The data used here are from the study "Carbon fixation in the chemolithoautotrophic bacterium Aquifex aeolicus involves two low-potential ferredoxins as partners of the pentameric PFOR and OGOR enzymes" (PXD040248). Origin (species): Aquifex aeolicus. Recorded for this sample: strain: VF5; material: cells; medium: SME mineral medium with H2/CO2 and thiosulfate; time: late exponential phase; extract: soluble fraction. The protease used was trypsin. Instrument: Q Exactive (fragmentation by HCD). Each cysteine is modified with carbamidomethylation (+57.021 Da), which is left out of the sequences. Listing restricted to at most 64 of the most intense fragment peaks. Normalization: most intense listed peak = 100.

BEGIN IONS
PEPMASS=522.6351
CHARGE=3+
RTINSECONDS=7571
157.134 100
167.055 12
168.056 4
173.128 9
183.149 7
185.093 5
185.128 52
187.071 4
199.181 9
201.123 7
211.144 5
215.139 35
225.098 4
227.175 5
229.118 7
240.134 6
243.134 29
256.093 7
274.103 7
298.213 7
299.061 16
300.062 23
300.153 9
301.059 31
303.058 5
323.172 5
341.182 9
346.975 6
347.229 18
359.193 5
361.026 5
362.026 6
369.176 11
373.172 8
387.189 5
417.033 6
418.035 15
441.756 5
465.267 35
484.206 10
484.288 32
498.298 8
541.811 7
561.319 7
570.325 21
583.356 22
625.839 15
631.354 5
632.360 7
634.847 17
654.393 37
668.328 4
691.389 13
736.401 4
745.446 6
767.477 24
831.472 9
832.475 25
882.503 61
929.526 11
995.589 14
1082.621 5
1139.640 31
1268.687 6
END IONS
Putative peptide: ALLEGSIDLAVHSLK
Posterior probability: 99%
Mods: none; Chemical formula: C70H120N18O22; Monoisotopic mass: 1564.8825 Da; Precursor error: +0.6 ppm; Matched intensity: 68%; Backbone bonds with an ion: 11 of 14; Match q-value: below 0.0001; From protein: Porphobilinogen deaminase (hemC, O66621); Observed mass: 1564.883 Da
Marked peaks: [(157.134, "a_2"), (882.503, "y_8"), (185.128, "b_2"), (654.393, "y_6"), (215.139, "int. LE-CO"), (484.288, "y_4"), (1139.640, "y_11"), (243.134, "int. LE"), (767.477, "y_7"), (583.356, "y_5"), (570.325, "y_11^2+"), (347.229, "y_3"), (634.847, "y_12^2+"), (625.839, "y_12-H2O^2+"), (995.589, "y_9"), (691.389, "y_13^2+"), (199.181, "int. LL-CO"), (300.153, "int. LEG"), (173.128, "int. SI-CO"), (498.298, "y_9^2+"), (373.172, "int. GSID"), (274.103, "int. EGS"), (298.213, "b_3"), (256.093, "int. EGS-H2O"), (229.118, "int. ID"), (541.811, "y_10^2+"), (201.123, "int. SI"), (561.319, "y_11-H2O^2+"), (1268.687, "y_12"), (387.189, "int. LEGS"), (441.756, "y_8^2+"), (227.175, "int. LL"), (225.098, "int. HS"), (187.071, "int. EG")]